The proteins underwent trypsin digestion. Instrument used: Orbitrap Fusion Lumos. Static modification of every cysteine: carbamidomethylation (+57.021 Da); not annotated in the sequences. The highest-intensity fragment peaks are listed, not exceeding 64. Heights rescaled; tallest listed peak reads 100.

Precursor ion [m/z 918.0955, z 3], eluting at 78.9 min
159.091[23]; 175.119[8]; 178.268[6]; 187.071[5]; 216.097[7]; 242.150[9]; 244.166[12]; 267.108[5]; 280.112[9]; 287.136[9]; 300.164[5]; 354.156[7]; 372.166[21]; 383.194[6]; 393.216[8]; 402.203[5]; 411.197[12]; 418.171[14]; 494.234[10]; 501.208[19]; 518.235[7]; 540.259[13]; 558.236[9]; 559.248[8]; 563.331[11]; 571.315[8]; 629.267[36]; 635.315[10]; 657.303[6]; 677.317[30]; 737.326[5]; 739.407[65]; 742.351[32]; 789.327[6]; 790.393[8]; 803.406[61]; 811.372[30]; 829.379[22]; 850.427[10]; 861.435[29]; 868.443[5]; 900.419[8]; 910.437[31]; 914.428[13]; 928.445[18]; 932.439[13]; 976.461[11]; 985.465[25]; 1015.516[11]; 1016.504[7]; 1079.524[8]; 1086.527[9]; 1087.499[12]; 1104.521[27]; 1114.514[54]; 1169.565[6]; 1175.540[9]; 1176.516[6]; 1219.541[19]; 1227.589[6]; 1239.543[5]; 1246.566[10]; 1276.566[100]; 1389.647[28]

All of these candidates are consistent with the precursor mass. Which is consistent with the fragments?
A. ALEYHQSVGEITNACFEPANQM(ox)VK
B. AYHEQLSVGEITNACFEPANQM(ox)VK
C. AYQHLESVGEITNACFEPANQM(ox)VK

The answer is B, AYHEQLSVGEITNACFEPANQM(ox)VK.

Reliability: almost certain, 99%
Annotated peaks: 739.407 y7-64, 803.406 y7, 1114.514 b10, 629.267 b5, 742.351 b6, 910.437 b8-18, 811.372 b7-18, 985.465 b9, 829.379 b7, 372.166 b3, 501.208 b4, 928.445 b8, 914.428 y8-18, 932.439 y8, 540.259 y9^2, 411.197 int PANQ, 1015.516 y9-64, 635.315 y5, 287.136 int TNA, 242.150 int QL, 1175.540 y10-64, 558.236 int PANQM(ox), 393.216 y3, 571.315 y5-64, 1079.524 y9, 216.097 int TN, 354.156 b3-18, 657.303 int PANQM(ox)V, 1227.589 b11, 267.108 int HE, 402.203 y7^2, 1239.543 y10, 187.071 int GE, 868.443 y8-64